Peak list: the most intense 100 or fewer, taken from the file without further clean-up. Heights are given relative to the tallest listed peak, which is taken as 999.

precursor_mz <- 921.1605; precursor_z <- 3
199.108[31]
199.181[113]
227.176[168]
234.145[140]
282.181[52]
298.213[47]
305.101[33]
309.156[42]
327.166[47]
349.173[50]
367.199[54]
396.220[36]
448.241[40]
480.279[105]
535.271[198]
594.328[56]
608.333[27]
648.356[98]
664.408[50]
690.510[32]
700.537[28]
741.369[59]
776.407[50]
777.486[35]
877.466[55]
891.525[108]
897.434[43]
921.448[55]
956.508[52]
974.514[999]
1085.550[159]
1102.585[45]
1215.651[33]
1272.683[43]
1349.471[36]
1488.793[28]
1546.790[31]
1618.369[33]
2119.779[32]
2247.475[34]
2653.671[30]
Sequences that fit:
1) ILAPTPAINPLGSDEGLQPTQLSVDSK: high, 99%
PTMs: none
Calculated mass: 2760.4545 Da
Mass error: +1.9 ppm
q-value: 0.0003
Residues the ladder does not order: P4-A7, P10-E15, S26-K27
Ion assignments: y9 (974.514), y5 (535.271), b2 (227.176), y10-NH3 (1085.550), y2 (234.145), a2 (199.181), b9 (891.525), internal PTPAI (480.279), y6 (648.356), internal PTPAIN (594.328), y8 (877.466), internal APTP (367.199), internal LAP (282.181), y9-H2O (956.508), y7 (776.407), y3 (349.173), b7 (664.408), b3 (298.213), internal QPT (327.166), y10 (1102.585), y12 (1272.683), internal QPT-H2O (309.156), y4 (448.241), b8 (777.486), y11 (1215.651), internal PT (199.108), b16 (1546.790), y11^2 (608.333)

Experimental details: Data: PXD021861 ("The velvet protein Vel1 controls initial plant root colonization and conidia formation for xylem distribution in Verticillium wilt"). Source species: Verticillium dahliae JR2. Sample conditions: strain: JR2; material: mycelium; medium: potato dextrose medium; time: 72 h growth; extract: GFP-Trap affinity pull-down. Digestion: trypsin. Instrument: Q Exactive HF. Fragments with a clear isotope pattern were recalculated as singly charged ions.